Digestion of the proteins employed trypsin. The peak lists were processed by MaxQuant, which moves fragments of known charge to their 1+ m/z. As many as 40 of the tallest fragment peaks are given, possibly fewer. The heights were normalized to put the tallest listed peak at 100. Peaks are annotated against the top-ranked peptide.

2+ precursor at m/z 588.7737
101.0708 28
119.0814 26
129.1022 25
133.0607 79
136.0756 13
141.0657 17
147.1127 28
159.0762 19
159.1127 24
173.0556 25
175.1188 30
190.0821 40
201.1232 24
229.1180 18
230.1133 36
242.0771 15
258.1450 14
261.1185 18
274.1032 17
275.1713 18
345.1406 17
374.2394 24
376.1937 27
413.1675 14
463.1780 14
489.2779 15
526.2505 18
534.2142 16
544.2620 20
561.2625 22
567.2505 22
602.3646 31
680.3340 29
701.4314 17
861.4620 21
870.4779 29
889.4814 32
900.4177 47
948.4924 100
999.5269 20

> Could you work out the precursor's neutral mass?
It is 1175.533 Da, since (m/z − 1.00728) × 2 gives that value.

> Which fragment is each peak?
{"y1": 133.0607, "y2": 190.0821, "y3": 261.1185, "y5": 463.1780, "y6": 534.2142, "b5": 544.2620, "y2-NH3": 173.0556, "b5-H2O": 526.2505, "internal VAS": 258.1450, "internal ASD": 274.1032, "internal ASDA": 345.1406}

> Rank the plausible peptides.
IEDSVVASDAGN
Probability correct: 0.99
Close rivals: none close

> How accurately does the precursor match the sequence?
Error +1.9 ppm vs. calculated m/z 588.7726.

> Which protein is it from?
Cell division cycle 5-like protein (LOC104244587, A0A1U7YGI3, Nicotiana sylvestris), residues 1017 to 1028; it is shared, with other genes numbering 1.

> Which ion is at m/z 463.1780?
The ion at m/z 463.1780 is y5, corresponding to the last 5 residues (SDAGN), charge 1+.

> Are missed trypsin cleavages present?
It has none.